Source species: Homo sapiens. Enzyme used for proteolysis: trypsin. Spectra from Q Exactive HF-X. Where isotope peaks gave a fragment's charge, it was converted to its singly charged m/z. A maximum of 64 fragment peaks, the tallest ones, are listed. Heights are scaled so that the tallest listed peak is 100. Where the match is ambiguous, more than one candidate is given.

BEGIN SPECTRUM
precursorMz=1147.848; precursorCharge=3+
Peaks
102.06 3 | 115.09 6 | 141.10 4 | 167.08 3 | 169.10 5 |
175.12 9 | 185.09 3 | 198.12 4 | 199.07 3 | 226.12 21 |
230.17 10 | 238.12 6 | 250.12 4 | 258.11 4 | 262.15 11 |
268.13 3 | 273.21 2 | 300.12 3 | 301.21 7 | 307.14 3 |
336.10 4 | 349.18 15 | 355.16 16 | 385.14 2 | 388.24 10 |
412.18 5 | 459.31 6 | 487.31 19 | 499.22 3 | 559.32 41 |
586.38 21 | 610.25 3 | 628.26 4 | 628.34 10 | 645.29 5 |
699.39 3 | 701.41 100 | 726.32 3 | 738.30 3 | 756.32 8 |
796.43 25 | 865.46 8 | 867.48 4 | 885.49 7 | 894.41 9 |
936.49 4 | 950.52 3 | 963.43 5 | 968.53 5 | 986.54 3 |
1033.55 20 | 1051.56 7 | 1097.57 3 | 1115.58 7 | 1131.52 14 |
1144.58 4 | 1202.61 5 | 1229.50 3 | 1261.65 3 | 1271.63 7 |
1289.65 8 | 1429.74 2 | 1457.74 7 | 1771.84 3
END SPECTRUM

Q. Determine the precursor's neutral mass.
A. It comes to 3440.522 Da, via (m/z − 1.00728) × 3.

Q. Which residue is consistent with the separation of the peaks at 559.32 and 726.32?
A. The two peaks differ by 167.00; this matches serine (S) with phosphorylation, residue mass 167.00.

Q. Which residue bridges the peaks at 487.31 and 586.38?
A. Observed difference: 99.07. Matching residue: valine (V). Residue mass: 99.07.

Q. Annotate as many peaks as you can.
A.
ion	m/z
y1 +R	175.12
y2 +S	262.15
y3 +S	349.18
y5 +PL	559.32
y6 +S(+79.97)	726.32
y8 +PA	894.41
y11 +PAS(+79.97)	1229.50
b1 +(+229.16)-A	301.21
b2 +S	388.24
b3 +V	487.31
b4 +V	586.38
b5 +D	701.41
b7 +PS	885.49
b8 +T	986.54
b9 +E	1115.58
b10 +S	1202.61
b11 +S	1289.65
b13 +PA	1457.74
y6-H3PO4	628.34
y7-H3PO4	699.39
y8-H3PO4	796.43
y9-H3PO4	963.43
y11-H3PO4	1131.52
b7-H2O	867.48
b8-H2O	968.53
b9-H2O	1097.57
b11-H2O	1271.63
a1	273.21
a3	459.31
a11	1261.65
a13	1429.74
internal PA-CO	141.10
internal PS-H2O	167.08
internal PA	169.10
internal PS	185.09
internal PQ-CO	198.12
internal PQ	226.12
internal QE	258.11
internal DPS	300.12
internal PAS(+79.97)	336.10
internal PQE	355.16
internal PQEG	412.18
internal PQEGS	499.22
internal PQEGSE	628.26
imm E	102.06
tag ion	230.17

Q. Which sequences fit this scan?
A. (+229.16)-ASVVDPSTESSPAPQEGSEQPAS(+79.97)PAS(+79.97)PLSSR
Reliability: 0.99

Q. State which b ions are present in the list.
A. b1, b2, b3, b4, b5, b7, b8, b9, b10, b11 and b13.

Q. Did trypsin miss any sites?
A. No missed sites.